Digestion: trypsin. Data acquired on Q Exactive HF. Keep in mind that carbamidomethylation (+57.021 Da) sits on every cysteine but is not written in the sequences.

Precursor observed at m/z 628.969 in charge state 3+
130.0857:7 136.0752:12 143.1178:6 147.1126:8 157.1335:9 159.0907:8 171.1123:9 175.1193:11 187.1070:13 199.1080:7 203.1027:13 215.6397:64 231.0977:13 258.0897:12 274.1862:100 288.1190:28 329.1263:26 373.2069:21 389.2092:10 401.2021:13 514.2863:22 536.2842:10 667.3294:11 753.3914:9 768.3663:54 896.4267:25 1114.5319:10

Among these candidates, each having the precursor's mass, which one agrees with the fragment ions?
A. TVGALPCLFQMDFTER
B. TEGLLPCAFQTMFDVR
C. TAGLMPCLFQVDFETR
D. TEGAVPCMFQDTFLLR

B

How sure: near certain
Assigned peaks: 175.1193 y1 +R, 274.1862 y2 +V, 389.2092 y3 +D, 536.2842 y4 +F, 667.3294 y5 +M, 768.3663 y6 +T, 896.4267 y7 +Q, 1114.5319 y9 +AF, 231.0977 b2 +TE, 288.1190 b3 +G, 401.2021 b4 +L, 514.2863 b5 +L, 203.1027 a2, 373.2069 a4, 143.1178 int(GL-28), 171.1123 int(GL), 258.0897 int(PC), 329.1263 int(PCA)